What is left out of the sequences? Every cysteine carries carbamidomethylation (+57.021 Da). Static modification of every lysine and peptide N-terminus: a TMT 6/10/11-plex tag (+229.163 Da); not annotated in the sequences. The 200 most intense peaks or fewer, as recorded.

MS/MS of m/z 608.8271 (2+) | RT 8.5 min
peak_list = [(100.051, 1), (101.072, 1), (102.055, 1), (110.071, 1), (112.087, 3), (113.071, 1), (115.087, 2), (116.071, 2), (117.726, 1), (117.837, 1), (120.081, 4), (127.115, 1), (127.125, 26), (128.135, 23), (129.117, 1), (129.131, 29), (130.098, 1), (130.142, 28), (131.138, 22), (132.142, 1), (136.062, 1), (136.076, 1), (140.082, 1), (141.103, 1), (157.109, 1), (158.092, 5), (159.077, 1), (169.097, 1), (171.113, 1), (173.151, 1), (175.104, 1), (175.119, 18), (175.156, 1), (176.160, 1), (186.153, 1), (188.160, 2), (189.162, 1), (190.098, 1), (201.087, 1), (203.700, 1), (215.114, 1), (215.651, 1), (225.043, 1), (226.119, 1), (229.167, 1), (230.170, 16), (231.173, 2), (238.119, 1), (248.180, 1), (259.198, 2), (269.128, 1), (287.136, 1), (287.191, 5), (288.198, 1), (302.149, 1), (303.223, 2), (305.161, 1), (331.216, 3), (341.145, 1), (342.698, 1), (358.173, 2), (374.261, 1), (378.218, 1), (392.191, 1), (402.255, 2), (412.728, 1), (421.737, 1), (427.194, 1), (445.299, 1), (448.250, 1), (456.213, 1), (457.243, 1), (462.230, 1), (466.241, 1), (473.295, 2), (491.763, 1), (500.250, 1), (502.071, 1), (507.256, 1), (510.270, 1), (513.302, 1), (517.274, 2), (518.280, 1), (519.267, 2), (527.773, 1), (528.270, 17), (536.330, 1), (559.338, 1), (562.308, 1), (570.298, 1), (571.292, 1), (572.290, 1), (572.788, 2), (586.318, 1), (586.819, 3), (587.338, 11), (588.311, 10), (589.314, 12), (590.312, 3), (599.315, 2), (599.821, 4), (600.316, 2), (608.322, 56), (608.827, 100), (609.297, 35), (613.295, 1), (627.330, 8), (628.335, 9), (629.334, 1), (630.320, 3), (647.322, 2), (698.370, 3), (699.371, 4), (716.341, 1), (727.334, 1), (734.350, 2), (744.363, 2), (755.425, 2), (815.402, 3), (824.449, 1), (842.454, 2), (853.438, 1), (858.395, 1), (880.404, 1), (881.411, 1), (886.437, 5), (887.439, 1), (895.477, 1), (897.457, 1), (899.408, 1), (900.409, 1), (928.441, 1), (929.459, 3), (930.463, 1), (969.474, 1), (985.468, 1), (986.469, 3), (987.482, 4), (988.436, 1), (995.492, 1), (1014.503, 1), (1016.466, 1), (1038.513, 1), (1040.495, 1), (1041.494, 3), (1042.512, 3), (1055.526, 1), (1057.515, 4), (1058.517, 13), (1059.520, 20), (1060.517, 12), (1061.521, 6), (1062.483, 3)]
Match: TAANPASAER, probability 99%
Precursor error: -1.2 ppm
Share of listed intensity explained: 49%
Cleavages seen: 7 of 9
Order taken from the database: P5-A6, A8-E9
Assigned peaks:
precursor(2+)	608.827
reporter	129.131
reporter	130.142
reporter	127.125
reporter	128.135
reporter	131.138
y1	175.119
whole tag	230.170
b4	587.338
y9	886.437
y1-17	158.092
precursor-18(2+)	599.821
y6	630.320
b1	331.216
immonium R-17	112.087
y8	815.402
b3	473.295
b6	755.425
b2	402.255
b7	842.454
y7	744.363
whole tag M+1	231.173
a1	303.223
y3-17	358.173
y6-17	613.295
y2-17	287.136
y7-17	727.334
a2	374.261
a4	559.338
y9 M+1	887.439
y1-18	157.109
b7-18	824.449
reporter M+1	132.142
y4	462.230
a3	445.299
b8-18	895.477
int. PASAE	456.213
immonium E	102.055

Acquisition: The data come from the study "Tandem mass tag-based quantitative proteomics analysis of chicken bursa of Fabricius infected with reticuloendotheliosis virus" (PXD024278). Biological source: Gallus gallus. Sample details: strain: specific-pathogen-free chicken; material: bursa of Fabricius; fraction: 5. Digestion of the proteins employed trypsin. Mass spectrometer: Q Exactive Plus. Fragmentation method: HCD.